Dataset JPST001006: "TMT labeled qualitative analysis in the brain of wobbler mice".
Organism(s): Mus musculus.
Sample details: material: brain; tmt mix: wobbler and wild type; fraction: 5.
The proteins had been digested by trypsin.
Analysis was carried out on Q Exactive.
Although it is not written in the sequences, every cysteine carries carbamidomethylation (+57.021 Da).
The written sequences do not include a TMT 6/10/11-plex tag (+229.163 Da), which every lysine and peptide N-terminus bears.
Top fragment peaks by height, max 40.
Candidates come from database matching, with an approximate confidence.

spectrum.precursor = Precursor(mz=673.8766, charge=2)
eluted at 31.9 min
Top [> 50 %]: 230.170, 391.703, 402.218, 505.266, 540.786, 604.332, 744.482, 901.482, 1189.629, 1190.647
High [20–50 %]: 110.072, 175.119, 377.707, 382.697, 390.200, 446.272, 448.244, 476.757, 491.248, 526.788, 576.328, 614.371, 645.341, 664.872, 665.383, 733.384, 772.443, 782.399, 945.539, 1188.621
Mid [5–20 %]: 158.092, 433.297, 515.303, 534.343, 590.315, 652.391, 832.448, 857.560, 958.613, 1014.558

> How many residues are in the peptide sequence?
A total of 11 residues.

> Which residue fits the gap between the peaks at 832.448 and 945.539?
The distance between the peaks is 113.091, which fits the residue mass of leucine or isoleucine (L/I), 113.084.

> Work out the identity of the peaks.
158.09	y1-NH3
175.12	y1
230.17	cleaved tag
402.22	b2
446.27	y4
515.30	b3
614.37	b4
664.87	p-H2O²⁺
733.38	y7
772.44	b6
832.45	y8
901.48	b7
945.54	y9
1014.56	b8

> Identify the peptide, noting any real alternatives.
GDLVSAEIASR, almost certain

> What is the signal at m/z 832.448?
mz=832.448; ion=y8; description=the last 8 residues (VSAEIASR), charge 1+